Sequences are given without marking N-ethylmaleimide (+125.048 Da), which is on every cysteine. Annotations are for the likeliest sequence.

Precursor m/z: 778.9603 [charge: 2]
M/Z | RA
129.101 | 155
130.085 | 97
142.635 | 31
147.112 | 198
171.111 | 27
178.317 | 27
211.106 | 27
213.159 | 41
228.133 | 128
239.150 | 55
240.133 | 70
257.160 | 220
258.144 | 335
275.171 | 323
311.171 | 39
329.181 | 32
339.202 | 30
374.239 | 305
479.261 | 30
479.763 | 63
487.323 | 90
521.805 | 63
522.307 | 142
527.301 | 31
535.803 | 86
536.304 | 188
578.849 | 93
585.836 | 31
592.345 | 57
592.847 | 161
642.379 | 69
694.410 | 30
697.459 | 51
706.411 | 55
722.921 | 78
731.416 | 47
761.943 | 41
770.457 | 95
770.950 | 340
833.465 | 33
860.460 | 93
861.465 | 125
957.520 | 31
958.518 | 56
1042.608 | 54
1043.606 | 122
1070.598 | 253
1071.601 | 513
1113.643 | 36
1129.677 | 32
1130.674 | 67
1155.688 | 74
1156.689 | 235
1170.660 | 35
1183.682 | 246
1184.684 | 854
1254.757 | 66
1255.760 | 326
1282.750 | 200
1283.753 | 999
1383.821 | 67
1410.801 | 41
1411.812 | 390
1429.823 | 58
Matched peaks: 147.112 -> y(1)+ +K, 275.171 -> y(2)+ +Q, 374.239 -> y(3)+ +V, 487.323 -> y(4)+ +I, 697.459 -> y(6)+ +PI, 1129.677 -> y(9)+ +FRE, 171.111 -> b(2)+ +LG, 228.133 -> b(3)+ +G, 329.181 -> b(4)+ +T, 731.416 -> b(7)+ +VFR, 860.460 -> b(8)+ +E, 957.520 -> b(9)+ +P, 479.261 -> b(9)++, 1070.598 -> b(10)+ +I, 535.803 -> b(10)++, 1183.682 -> b(11)+ +I, 592.345 -> b(11)++, 1282.750 -> b(12)+ +V, 1410.801 -> b(13)+ +Q, 129.101 -> y(1)-H2O+, 130.085 -> y(1)-NH3+, 257.160 -> y(2)-H2O+, 258.144 -> y(2)-NH3+, 311.171 -> b(4)-H2O+, 1042.608 -> a(10)+, 1155.688 -> a(11)+, 1254.757 -> a(12)+
Best match: LGGTVFREPIIVQK (99%)
Modified residues: none
Elemental formula: C72H121N19O19
Monoisotopic mass: 1555.9086 Da
Error: -1.6 ppm
Intensity explained: 37%
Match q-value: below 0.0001
Residues the ladder does not order: L1-G2, F6-R7

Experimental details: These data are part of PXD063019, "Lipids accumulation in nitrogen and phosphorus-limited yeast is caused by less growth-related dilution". Species listed for the study: Yarrowia lipolytica and Rhodotorula toruloides. Sample conditions: strain: IFO0880; material: cells; method: label-free data-dependent acquisition, Orbitrap Fusion Lumos. Cleaved with trypsin. Which fragmentation method? HCD.